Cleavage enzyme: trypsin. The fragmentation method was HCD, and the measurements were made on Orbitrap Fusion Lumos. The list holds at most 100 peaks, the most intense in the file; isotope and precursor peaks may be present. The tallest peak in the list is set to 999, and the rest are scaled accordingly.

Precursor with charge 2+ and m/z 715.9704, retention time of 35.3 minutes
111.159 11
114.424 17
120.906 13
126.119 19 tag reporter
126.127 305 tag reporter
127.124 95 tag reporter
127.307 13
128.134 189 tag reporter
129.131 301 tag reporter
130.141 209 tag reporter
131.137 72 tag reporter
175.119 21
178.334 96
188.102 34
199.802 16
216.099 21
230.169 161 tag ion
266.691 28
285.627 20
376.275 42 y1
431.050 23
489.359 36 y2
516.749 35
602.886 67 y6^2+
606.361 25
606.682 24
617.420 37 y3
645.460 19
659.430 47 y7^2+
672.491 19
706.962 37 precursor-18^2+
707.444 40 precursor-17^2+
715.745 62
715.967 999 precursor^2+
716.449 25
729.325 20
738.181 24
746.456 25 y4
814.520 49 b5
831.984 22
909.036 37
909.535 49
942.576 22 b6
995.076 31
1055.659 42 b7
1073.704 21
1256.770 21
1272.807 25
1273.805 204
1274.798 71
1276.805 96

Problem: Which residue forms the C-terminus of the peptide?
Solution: That is lysine (K).

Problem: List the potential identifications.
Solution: LLTK(tmt)EQLK(tmt) [99%]

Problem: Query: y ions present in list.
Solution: y1, y2, y3, y4, y6 and y7.

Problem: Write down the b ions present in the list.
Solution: b5, b6 and b7.